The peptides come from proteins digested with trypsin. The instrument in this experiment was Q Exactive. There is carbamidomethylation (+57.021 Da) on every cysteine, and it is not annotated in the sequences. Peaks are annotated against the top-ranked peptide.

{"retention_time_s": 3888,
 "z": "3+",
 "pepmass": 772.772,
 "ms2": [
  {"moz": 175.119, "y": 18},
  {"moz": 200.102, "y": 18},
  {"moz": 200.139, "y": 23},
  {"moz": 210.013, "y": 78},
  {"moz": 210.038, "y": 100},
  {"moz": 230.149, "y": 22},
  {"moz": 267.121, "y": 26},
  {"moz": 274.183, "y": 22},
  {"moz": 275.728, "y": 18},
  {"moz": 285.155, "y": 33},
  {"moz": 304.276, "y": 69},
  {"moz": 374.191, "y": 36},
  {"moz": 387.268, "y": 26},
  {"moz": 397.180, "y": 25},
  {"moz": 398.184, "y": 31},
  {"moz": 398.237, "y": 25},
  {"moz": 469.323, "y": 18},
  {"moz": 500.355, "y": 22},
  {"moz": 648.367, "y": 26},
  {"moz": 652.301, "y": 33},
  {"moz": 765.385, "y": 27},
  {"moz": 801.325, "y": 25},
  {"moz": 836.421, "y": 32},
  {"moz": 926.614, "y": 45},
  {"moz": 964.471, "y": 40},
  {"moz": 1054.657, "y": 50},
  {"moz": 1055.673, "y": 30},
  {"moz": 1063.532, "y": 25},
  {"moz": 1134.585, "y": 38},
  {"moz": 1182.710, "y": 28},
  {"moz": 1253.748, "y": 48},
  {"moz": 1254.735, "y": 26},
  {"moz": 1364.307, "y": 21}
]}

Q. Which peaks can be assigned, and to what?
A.
y1: 175.119
internal-AQ: 200.102
b5-H2O^2: 267.121
y2: 274.183
b7-H2O^2: 374.191
y3: 387.268
y4: 500.355
b6: 652.301
b7: 765.385
b8: 836.421
y8: 926.614
b9: 964.471
y9: 1054.657
b10: 1063.532
b11: 1134.585
y10: 1182.710
y11: 1253.748

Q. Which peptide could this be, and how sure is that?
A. HDVAQTIAQVAQQELIALLVR
Posterior probability: 0.99

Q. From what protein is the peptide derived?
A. Uncharacterized protein (TGGT1_313750, S7UUJ2), residues 48 to 68.

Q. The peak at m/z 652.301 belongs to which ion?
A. That's b6 at m/z 652.301, in other words the first 6 residues (HDVAQT), charge 1+.

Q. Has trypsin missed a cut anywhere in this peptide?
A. Missed cleavages: none.